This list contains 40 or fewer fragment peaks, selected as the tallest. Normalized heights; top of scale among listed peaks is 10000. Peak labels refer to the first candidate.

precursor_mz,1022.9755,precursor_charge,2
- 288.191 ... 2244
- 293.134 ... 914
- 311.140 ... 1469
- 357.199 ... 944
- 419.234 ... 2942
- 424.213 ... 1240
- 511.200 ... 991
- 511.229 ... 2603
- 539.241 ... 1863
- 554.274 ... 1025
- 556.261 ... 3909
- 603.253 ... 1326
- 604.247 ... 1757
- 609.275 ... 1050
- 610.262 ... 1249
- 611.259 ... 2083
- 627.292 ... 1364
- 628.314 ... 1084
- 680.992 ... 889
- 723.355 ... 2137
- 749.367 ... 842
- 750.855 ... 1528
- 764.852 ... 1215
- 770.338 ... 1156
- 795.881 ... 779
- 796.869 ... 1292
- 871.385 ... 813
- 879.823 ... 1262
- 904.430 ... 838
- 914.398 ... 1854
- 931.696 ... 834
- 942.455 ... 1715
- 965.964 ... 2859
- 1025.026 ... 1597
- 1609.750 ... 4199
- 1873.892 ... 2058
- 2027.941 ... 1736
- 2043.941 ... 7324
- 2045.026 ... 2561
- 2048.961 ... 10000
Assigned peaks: y3 = 424.213, b6 = 556.261, b7-H2O = 609.275, b7-NH3 = 610.262, b7 = 627.292, b8-NH3 = 723.355, y7 = 914.398, y17++ = 965.964, y16 = 1873.892
Putative peptide: NGPMGVALEVYPDFMNYK [probable]
Mods: none
Formula: C93H137N21O27S2
Intensity explained: 22%
Cleavages seen: 6 of 17
Observed mass: 2043.936 Da

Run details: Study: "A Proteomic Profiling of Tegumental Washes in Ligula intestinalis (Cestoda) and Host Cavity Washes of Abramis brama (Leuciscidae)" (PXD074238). Experimental condition: extract: PBS wash with protease inhibitors. The peptides result from digestion with trypsin. Measurements were performed with timsTOF Pro as the instrument.